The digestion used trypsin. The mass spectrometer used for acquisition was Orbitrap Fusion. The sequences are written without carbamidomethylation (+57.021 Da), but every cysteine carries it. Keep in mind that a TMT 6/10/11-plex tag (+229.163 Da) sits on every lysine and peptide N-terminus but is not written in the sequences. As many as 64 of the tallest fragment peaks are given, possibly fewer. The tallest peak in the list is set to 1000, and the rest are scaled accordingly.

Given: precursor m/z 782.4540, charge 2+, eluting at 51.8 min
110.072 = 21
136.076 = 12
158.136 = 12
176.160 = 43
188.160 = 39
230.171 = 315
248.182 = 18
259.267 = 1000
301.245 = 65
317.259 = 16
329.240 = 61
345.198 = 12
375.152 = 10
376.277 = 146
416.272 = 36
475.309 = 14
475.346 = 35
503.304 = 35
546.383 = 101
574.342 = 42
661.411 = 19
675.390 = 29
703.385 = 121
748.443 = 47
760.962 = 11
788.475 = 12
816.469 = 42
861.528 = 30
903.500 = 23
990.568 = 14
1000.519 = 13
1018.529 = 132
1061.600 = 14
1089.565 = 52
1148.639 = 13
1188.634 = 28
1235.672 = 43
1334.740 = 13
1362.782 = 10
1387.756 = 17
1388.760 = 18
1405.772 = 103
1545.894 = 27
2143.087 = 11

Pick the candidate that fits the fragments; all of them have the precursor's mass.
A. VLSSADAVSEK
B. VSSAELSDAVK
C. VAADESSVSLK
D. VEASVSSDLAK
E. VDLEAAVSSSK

B
In terms of matched b and y ions, the counts are 4 for A, 20 for B, 4 for C, 4 for D and 4 for E.

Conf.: 99%
Peak labels:
- y1, 376.277
- y2, 475.346
- y3, 546.383
- y4, 661.411
- y5, 748.443
- y6, 861.528
- y7, 990.568
- y8, 1061.600
- y9, 1148.639
- y10, 1235.672
- b1, 329.240
- b2, 416.272
- b3, 503.304
- b4, 574.342
- b5, 703.385
- b6, 816.469
- b7, 903.500
- b8, 1018.529
- b9, 1089.565
- b10, 1188.634
- b8-H2O, 1000.519
- a1, 301.245
- a3, 475.309
- a5, 675.390
- a6, 788.475
- int SSAE, 375.152
- cleaved tag, 230.171